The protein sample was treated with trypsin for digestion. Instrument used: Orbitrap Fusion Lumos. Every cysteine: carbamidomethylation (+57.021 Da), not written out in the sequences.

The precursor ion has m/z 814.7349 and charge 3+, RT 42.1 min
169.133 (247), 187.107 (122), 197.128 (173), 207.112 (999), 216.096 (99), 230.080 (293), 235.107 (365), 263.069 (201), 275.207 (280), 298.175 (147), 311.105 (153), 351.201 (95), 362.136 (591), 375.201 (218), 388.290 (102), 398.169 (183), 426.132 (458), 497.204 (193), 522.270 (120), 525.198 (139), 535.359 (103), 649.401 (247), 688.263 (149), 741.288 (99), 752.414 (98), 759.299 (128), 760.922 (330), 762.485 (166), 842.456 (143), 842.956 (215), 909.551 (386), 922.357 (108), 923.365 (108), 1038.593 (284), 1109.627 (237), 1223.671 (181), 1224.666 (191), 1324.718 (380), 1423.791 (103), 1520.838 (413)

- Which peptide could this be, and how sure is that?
  SFYM[Oxidation]DVYPVTNAEFLNFIKK (almost certain)

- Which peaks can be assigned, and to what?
  169.133: internal PV-CO
197.128: internal PV
207.112: a(2)
216.096: internal TN
235.107: b(2)
263.069: internal M[Oxidation]D
275.207: y(2)
298.175: internal PVT
311.105: internal YM[Oxidation]
362.136: internal M[Oxidation]DV
375.201: internal FLN
388.290: y(3)
398.169: b(3)
426.132: internal YM[Oxidation]D
522.270: internal FLNF
525.198: internal YM[Oxidation]DV
535.359: y(4)
649.401: y(5)
741.288: b(6)-H2O
752.414: y(13)-NH3++
759.299: b(6)
760.922: y(13)++
762.485: y(6)
842.456: y(14)++
842.956: y(14)++ M+1
909.551: y(7)
922.357: b(7)
923.365: b(7) M+1
1038.593: y(8)
1109.627: y(9)
1223.671: y(10)
1224.666: y(10) M+1
1324.718: y(11)
1423.791: y(12)
1520.838: y(13)

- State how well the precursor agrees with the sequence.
  Since the calculated m/z is 814.7399, the error works out to -6.1 ppm.

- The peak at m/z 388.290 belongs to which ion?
  The peak at m/z 388.290 is the ion y(3), which here means the last 3 residues (IKK), charge 1+.